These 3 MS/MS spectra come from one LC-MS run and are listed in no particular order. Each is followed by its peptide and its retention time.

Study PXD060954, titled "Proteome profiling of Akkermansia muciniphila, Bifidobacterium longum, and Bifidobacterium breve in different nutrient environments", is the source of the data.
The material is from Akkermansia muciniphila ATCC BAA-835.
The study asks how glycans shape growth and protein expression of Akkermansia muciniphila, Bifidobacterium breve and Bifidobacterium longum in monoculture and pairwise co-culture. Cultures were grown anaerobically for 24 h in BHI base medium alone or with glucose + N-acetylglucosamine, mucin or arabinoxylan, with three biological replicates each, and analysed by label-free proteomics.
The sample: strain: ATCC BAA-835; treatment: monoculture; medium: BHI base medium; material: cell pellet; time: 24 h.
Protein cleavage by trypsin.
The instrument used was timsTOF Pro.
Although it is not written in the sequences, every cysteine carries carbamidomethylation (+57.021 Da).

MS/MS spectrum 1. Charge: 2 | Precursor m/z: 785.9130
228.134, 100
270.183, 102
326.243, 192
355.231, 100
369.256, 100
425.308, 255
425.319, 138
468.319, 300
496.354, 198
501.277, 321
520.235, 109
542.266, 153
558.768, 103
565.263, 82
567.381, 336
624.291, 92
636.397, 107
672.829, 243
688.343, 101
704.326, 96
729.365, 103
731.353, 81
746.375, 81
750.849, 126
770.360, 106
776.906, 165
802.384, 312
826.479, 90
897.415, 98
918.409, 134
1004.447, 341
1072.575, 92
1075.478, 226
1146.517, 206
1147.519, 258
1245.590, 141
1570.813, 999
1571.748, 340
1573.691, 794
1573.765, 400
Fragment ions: b3 = 326.243, b4 = 425.308, b5 = 496.354, y4 = 501.277, b6 = 567.381, b7-H2O = 636.397, y13^2 = 672.829, y14^2 = 729.365, precursor-H2O^2 = 776.906, y7 = 802.384, b9 = 826.479, y9 = 1004.447, y10 = 1075.478, y11 = 1146.517, y11 iso1 = 1147.519, y12 = 1245.590, precursor = 1570.813
Suggested sequence: ILVVAASDGPM[+15.9949]PQTR [fairly confident, 95%]
Eluted at 14.5 min

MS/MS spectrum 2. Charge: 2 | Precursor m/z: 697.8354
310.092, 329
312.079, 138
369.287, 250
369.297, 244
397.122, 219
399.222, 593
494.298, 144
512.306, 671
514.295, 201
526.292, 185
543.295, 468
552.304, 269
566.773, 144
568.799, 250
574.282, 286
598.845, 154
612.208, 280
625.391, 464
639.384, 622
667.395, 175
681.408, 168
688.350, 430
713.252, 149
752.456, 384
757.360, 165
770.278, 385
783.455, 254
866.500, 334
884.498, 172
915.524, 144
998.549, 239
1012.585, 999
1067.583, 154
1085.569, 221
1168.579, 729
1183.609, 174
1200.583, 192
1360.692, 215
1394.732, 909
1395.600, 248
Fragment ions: y2 = 310.092, y3 = 397.122, int. LGID = 399.222, b5-H2O = 494.298, b5 = 512.306, y5 = 612.208, b6 = 625.391, y6 = 713.252, y7 = 770.278, b8 = 783.455, b9-H2O = 866.500, b9 = 884.498, b10 = 998.549, b11-H2O = 1067.583, b11 = 1085.569
Suggested sequence: ILGIDLGTTNSCM [confident, 98%]
Eluted at 22.9 min

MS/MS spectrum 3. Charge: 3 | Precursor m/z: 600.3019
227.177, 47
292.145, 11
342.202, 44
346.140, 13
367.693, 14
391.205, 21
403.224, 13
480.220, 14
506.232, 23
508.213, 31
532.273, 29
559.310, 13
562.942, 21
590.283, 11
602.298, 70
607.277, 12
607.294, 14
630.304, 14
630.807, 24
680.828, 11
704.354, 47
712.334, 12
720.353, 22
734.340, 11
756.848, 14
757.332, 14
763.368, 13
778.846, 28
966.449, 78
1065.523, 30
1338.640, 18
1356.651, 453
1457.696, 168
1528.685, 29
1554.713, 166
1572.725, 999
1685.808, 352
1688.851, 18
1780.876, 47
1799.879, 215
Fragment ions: b2 = 227.177, b3 = 342.202, b7^2 = 367.693, int. PGHV = 391.205, y3 = 403.224, int. PGHVD = 506.232, y4 = 532.273, y11^2 = 630.304, y6 = 704.354, y13-H2O^2 = 720.353, y8 = 966.449, y9 = 1065.523, y12-H2O = 1338.640, y12 = 1356.651, y13 = 1457.696, y14-H2O = 1554.713, y14 = 1572.725, y15 = 1685.808
Suggested sequence: IIDTPGHVDFTAEVER [confident, 99%]
Eluted at 16.2 min